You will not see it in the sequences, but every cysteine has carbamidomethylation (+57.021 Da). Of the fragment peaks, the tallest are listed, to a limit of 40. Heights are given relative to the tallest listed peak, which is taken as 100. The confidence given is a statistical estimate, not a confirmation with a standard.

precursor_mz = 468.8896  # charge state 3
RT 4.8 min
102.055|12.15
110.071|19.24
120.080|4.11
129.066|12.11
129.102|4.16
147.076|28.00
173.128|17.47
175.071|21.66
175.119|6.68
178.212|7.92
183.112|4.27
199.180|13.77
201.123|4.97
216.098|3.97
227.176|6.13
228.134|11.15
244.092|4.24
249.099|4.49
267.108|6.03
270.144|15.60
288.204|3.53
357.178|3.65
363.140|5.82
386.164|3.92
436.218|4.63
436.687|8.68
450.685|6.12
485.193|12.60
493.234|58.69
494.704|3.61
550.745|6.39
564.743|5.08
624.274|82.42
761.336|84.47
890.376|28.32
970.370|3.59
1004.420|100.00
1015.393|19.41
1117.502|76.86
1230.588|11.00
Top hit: SSIINEHMGSSSR [high, 99%]
Mods: none
Theoretical neutral mass: 1403.6463 Da
Backbone bonds with an ion: 9 of 12
Order not shown by the fragments: none
Peaks accounted for:
175.119: y1 +R
436.218: y4 +SSS
493.234: y5 +G
624.274: y6 +M
761.336: y7 +H
890.376: y8 +E
1004.420: y9 +N
1117.502: y10 +I
1230.588: y11 +I
175.071: b2 +SS
436.687: y8-H2O^2
550.745: y10-NH3^2
270.144: b3-H2O
147.076: a2
173.128: SI-CO internal
183.112: SI-H2O internal
199.180: II-CO internal
201.123: SI internal
216.098: NE-CO internal
227.176: II internal
228.134: IN internal
244.092: NE internal
249.099: EH-H2O internal
267.108: EH internal
357.178: INE internal
102.055: Imm-E
110.071: Imm-H

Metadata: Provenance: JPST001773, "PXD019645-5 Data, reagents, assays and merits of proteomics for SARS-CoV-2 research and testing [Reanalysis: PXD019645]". Protease: trypsin. Acquired on Orbitrap Fusion Lumos.